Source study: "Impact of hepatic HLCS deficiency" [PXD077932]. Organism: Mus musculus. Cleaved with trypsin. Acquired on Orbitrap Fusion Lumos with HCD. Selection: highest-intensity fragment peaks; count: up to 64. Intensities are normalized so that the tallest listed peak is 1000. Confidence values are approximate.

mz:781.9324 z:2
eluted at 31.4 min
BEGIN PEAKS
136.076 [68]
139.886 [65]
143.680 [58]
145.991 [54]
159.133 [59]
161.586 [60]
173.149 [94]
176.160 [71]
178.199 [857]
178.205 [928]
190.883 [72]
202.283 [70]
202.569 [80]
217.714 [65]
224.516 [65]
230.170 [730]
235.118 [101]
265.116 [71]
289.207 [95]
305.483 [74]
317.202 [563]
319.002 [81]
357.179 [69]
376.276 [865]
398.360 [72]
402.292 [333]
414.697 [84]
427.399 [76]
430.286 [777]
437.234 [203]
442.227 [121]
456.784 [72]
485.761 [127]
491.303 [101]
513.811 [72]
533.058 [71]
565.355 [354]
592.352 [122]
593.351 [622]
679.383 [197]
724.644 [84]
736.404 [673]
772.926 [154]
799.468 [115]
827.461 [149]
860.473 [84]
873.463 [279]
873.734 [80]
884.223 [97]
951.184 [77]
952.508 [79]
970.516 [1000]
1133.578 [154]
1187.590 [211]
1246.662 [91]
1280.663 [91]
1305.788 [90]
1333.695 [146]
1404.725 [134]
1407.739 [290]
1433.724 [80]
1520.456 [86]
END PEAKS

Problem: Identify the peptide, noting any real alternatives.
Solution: [TMT6plex]-SIYPHGSTDK[TMT6plex] (confident)

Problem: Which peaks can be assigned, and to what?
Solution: imm(Y) (136.076), cleaved tag (230.170), PH internal (235.118), a1 (289.207), b1 (317.202), y1 (376.276), a2 (402.292), b2 (430.286), y6²⁺ (437.234), y7²⁺ (485.761), y2 (491.303), a3 (565.355), y3 (592.352), b3 (593.351), y4 (679.383), y5 (736.404), precursor-H2O²⁺ (772.926), a5 (799.468), b5 (827.461), y6 (873.463), y7-H2O (952.508), y7 (970.516), y8 (1133.578), b9 (1187.590), y9 (1246.662)

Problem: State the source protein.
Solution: Proteasome subunit beta type-7 (Psmb7, P70195), residues 155 to 164.

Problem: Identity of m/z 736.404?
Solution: At m/z 736.404: y5, corresponding to the last 5 residues (GSTDK), charge 1+.

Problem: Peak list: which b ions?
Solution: b1, b2, b3, b5 and b9.